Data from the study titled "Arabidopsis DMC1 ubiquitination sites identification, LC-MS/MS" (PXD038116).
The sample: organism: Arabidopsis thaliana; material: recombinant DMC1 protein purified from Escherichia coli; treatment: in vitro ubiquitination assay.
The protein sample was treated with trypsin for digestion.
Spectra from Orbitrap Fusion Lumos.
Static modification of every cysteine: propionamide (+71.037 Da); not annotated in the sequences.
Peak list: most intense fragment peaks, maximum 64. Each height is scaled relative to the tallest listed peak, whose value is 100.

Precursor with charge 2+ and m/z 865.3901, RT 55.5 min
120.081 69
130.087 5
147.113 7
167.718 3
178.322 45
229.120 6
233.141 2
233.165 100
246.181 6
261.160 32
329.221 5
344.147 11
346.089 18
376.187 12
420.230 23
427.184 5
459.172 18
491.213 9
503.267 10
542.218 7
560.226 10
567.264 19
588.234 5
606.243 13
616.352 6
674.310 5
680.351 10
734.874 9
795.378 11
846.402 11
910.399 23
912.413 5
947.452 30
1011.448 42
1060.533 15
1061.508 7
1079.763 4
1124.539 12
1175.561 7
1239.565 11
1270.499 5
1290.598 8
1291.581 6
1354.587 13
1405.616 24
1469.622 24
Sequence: FLDDDLTDDIM[+15.9949]CVK [99%]
Modifications: oxidation on M11
Elemental formula: C73H116N16O28S2
Monoisotopic mass: 1728.7586 Da
Intensity explained: 84%
Measured neutral mass: 1728.766 Da
Order not shown by the fragments: F1-L2
Peak annotations:
120.081 69 F immonium
130.087 5 y1-17
147.113 7 y1
167.718 3 unknown
178.322 45 unknown
229.120 6 internal LD
233.141 2 unknown
233.165 100 a2
246.181 6 y2
261.160 32 b2
329.221 5 unknown
344.147 11 internal LDD
346.089 18 internal DDD
376.187 12 b3
420.230 23 y3
427.184 5 unknown
459.172 18 internal LDDD
491.213 9 b4
503.267 10 y4-64
542.218 7 unknown
560.226 10 unknown
567.264 19 y4
588.234 5 b5-18
606.243 13 b5
616.352 6 y5-64
674.310 5 unknown
680.351 10 y5
734.874 9 unknown
795.378 11 y6
846.402 11 y7-64
910.399 23 y7
912.413 5 unknown
947.452 30 y8-64
1011.448 42 y8
1060.533 15 y9-64
1061.508 7 unknown
1079.763 4 unknown
1124.539 12 y9
1175.561 7 y10-64
1239.565 11 y10
1270.499 5 unknown
1290.598 8 y11-64
1291.581 6 unknown
1354.587 13 y11
1405.616 24 y12-64
1469.622 24 y12